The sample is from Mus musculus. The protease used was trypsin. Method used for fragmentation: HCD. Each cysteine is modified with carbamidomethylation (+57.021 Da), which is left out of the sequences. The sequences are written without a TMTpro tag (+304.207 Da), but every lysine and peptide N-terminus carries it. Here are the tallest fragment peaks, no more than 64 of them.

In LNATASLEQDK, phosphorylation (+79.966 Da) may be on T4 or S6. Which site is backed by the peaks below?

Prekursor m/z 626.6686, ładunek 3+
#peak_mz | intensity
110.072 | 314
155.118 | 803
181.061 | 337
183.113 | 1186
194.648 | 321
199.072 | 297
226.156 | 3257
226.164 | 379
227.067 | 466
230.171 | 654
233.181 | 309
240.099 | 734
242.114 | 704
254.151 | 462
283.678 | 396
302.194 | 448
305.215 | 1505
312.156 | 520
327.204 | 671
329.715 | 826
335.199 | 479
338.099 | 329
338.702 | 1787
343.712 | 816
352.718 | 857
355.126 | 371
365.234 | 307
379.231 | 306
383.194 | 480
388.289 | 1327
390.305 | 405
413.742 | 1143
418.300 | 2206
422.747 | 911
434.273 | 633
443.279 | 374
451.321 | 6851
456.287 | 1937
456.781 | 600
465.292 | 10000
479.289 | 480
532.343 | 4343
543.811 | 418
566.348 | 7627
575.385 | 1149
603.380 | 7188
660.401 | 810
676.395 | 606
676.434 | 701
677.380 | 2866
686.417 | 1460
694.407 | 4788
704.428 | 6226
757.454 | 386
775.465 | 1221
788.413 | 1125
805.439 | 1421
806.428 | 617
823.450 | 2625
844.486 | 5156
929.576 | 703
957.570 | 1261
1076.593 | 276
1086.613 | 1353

What is seen for b4 at 704.428 and b5 at 775.465 fits S6 and does not fit T4. The modified site is S6, giving LNATAS[Phospho]LEQDK.

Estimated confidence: 0.99
Fragment assignments:
451.321	y1
226.164	y1++
566.348	y2
283.678	y2++
694.407	y3
823.450	y4
418.300	b1
532.343	b2
603.380	b3
704.428	b4
775.465	b5
676.395	y3-H2O
677.380	y3-NH3
338.702	y3-H2O++
805.439	y4-H2O
806.428	y4-NH3
1076.593	y7-H3PO4
686.417	b4-H2O
757.454	b5-H2O
844.486	b6-H3PO4
957.570	b7-H3PO4
1086.613	b8-H3PO4
390.305	a1
575.385	a3
676.434	a4
305.215	whole tag